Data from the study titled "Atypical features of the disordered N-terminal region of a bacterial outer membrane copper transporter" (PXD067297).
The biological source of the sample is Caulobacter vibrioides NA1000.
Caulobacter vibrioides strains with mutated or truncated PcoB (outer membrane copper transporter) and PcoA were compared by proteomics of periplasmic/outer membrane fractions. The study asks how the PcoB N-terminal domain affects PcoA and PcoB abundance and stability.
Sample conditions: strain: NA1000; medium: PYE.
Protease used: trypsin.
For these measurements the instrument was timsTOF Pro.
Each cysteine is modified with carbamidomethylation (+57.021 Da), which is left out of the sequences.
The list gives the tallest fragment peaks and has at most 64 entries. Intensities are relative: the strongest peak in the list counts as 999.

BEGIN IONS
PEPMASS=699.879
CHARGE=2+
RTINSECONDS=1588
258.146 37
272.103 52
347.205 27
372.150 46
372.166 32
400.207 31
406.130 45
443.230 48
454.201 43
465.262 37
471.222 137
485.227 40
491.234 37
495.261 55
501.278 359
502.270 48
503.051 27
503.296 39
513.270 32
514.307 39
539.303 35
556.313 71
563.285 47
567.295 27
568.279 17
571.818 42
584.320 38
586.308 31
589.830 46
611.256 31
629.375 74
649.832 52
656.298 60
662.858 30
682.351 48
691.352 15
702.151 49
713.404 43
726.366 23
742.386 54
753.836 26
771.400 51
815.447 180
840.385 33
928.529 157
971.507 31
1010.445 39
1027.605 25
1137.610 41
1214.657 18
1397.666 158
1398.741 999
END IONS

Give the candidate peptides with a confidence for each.
GQADVLWKPGATR
Reliability: 99%

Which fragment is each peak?
y3 (347.205) | y5 (501.278) | y6 (629.375) | y7 (815.447) | y8 (928.529) | y9 (1027.605) | y9++ (514.307) | y10++ (571.818) | b4 (372.150) | b5 (471.222) | y12-NH3++ (662.858) | b5-NH3 (454.201) | p-NH3++ (691.352) | p (1398.741)